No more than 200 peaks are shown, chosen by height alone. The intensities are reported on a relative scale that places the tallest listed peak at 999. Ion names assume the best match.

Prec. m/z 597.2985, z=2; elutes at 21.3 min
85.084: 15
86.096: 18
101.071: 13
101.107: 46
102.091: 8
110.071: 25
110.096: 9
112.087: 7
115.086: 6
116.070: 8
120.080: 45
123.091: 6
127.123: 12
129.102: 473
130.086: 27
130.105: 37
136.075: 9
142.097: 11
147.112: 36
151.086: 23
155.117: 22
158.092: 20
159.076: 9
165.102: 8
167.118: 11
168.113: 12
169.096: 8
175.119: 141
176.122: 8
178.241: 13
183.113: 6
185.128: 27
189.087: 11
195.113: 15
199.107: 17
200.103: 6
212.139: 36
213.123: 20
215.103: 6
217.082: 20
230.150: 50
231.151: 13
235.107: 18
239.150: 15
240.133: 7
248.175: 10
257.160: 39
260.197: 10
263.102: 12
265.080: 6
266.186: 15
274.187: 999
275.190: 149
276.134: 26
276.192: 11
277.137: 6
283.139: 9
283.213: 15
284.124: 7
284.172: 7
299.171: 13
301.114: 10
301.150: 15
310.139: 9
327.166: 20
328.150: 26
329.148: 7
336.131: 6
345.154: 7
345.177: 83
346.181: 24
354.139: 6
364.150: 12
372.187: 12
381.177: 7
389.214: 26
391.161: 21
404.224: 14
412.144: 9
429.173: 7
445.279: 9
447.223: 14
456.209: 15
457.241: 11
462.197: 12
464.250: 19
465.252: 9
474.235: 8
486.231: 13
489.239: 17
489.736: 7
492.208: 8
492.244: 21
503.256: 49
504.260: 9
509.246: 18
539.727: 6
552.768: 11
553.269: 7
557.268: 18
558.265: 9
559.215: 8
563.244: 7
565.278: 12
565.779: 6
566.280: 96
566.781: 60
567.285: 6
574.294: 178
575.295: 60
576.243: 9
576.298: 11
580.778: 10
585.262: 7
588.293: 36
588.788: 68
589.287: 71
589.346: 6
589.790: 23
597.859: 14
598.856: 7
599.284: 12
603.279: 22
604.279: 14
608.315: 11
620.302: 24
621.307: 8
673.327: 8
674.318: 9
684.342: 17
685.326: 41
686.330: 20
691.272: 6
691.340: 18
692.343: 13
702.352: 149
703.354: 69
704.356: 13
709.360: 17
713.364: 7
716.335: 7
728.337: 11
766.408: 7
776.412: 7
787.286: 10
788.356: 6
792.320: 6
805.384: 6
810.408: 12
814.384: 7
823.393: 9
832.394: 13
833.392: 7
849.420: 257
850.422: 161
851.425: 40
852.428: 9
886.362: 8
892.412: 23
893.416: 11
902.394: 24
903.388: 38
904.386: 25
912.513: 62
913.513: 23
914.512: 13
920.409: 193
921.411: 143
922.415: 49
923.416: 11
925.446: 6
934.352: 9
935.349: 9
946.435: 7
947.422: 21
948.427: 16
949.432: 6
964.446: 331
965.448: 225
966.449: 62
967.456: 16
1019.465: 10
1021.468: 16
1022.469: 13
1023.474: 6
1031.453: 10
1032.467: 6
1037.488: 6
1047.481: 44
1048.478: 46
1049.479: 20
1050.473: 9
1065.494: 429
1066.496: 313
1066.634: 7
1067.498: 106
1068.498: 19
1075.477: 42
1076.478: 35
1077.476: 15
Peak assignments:
101.071,Q immonium
101.107,a1
112.087,R-NH3 immonium
120.080,F immonium
158.092,y1-NH3
175.119,y1
176.122,y1 iso1
189.087,int(TD-CO)
200.103,int(QA)
212.139,b2-H2O
213.123,b2-NH3
215.103,int(DV)
217.082,int(TD)
230.150,b2
231.151,b2 iso1
235.107,int(DF-CO)
257.160,y2-NH3
263.102,int(DF)
274.187,y2
275.190,y2 iso1
276.134,int(FQ)
276.192,y2 iso2
277.137,int(FQ) iso1
301.114,int(AND)
327.166,b3-H2O
328.150,b3-NH3
329.148,int(NDV)
345.177,b3
346.181,b3 iso1
364.150,int(TDF)
372.187,y3-NH3
389.214,y3
391.161,int(DFQ)
429.173,int(QAND)
462.197,int(DFQA)
464.250,a4
465.252,a4 iso1
474.235,b4-H2O
486.231,y4-NH3
492.208,int(TDFQ)
492.244,b4
503.256,y4
504.260,y4 iso1
557.268,y5-NH3
574.294,y5
575.295,y5 iso1
576.298,y5 iso2
588.293,parent-H2O++
588.788,parent-NH3++
589.287,parent-NH3++ iso1
589.790,parent-NH3++ iso2
603.279,b5-NH3
604.279,b5-NH3 iso1
620.302,b5
621.307,b5 iso1
673.327,b6-H2O
674.318,b6-NH3
684.342,y6-H2O
685.326,y6-NH3
686.330,y6-NH3 iso1
691.340,b6
692.343,b6 iso1
702.352,y6
703.354,y6 iso1
704.356,y6 iso2
788.356,b7-NH3
805.384,b7
832.394,y7-NH3
833.392,y7-NH3 iso1
849.420,y7
850.422,y7 iso1
851.425,y7 iso2
852.428,y7 iso3
892.412,a8
893.416,a8 iso1
902.394,b8-H2O
903.388,b8-NH3
904.386,b8-NH3 iso1
920.409,b8
921.411,b8 iso1
922.415,b8 iso2
923.416,b8 iso3
946.435,y8-H2O
947.422,y8-NH3
948.427,y8-NH3 iso1
949.432,y8-NH3 iso2
964.446,y8
965.448,y8 iso1
966.449,y8 iso2
967.456,y8 iso3
1047.481,y9-H2O
1048.478,y9-H2O iso1
1049.479,y9-H2O iso2
1050.473,y9-H2O iso3
1065.494,y9
1066.496,y9 iso1
1067.498,y9 iso2
1068.498,y9 iso3
Call: KTDFQANDVR (99%)
Chemical formula: C50H80N16O18 | Monoisotopic mass: 1192.5836 Da | Mass error: -1.0 ppm | Share of listed intensity explained: 75% | Cleavages seen: 9 of 9 | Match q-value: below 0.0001 | Precursor neutral mass: 1192.582 Da

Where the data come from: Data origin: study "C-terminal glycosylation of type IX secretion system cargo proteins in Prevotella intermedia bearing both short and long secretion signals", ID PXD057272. Biological source: Prevotella intermedia ATCC 25611 = DSM 20706. Sample conditions: strain: ATCC 25611; medium: brain-heart infusion and tryptic soy broth with hemin, vitamin K and cysteine; time: 24 h growth. The protease here was trypsin. Mass spectrometer used: Orbitrap Fusion Lumos.